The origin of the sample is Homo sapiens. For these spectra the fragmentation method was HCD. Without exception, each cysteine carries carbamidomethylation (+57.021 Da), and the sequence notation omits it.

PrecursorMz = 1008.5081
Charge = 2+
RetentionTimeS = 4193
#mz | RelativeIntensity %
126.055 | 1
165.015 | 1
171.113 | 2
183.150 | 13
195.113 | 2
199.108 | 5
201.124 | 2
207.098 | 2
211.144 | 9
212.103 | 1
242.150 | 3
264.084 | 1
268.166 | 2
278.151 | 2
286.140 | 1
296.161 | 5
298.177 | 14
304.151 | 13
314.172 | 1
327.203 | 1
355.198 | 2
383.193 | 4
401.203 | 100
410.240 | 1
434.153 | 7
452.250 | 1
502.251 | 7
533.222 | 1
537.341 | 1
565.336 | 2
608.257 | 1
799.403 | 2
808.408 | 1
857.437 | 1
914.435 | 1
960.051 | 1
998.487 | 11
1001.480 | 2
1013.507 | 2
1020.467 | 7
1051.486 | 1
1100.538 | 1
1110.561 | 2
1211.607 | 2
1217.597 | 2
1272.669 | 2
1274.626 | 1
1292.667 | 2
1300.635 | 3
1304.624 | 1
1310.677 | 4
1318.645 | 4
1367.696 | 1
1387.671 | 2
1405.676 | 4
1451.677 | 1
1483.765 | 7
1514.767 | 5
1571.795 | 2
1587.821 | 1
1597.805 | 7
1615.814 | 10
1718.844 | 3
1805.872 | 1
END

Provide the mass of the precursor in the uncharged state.
(m/z − 1.00728) × 2 = 2015.002 Da.

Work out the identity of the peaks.
207.098 y2, 304.151 y3, 401.203 y4, 502.251 y5, 1451.677 y14, 1718.844 y17, 1805.872 y18, 211.144 b2, 298.177 b3, 452.250 b5, 565.336 b6, 1110.561 b11, 1211.607 b12, 1310.677 b13, 1367.696 b14, 1514.767 b15, 1615.814 b16, 808.408 b16^2, 286.140 y3-18, 383.193 y4-18, 1292.667 b13-18, 1597.805 b16-18, 799.403 b16-18^2, 183.150 a2, 537.341 a6, 1587.821 a16, 171.113 int GL, 195.113 int PP, 199.108 int TP, 201.124 int IS, 268.166 int PGL, 278.151 int TPP-18, 296.161 int TPP, 355.198 int ISPG

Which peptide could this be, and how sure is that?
{"PISPGLSYASHTVGFTPPTS": 0.99}

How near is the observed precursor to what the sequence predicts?
Compared with the calculated m/z (1008.5073), the error amounts to +0.8 ppm.

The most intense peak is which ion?
m/z 401.203 is assigned as y4, that is, the last 4 residues (PPTS), charge 1+.